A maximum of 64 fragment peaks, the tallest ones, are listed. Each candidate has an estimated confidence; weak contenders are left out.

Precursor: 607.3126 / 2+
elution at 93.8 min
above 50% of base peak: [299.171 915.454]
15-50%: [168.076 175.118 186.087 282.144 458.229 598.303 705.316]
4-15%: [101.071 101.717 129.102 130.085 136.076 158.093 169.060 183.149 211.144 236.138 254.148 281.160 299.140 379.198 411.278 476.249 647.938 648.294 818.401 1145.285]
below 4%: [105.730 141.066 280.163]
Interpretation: QGIPLGGDSVDR
Certainty: confident, 99%
Modified residues: none
Calculated mass: 1212.6099 Da
Matched intensity: 85%
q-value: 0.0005
Residues whose order the peaks leave open: Q1-G2, G7-D8, S9-D11
Identified fragments: 175.118 = y1; 476.249 = y4; 648.294 = y6; 705.316 = y7; 818.401 = y8; 915.454 = y9; 458.229 = y9++; 186.087 = b2; 299.171 = b3; 168.076 = b2-H2O; 169.060 = b2-NH3; 281.160 = b3-H2O; 282.144 = b3-NH3; 379.198 = b4-NH3; 101.071 = a1; 158.093 = a2; 598.303 = prec-H2O++; 183.149 = internal IP-CO; 211.144 = internal IP

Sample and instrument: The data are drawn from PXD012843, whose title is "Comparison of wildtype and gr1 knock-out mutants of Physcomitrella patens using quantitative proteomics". The sample was prepared from Physcomitrium patens. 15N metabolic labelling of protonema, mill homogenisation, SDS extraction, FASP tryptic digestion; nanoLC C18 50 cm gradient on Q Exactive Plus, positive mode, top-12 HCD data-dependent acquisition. The sample: material: protonema; treatment: high light; time: 1 h; mixed genotypes: wild type background (plastid roGFP2 sensor line) and gr1 knockout. Digestion enzyme: trypsin. Fragmented by HCD.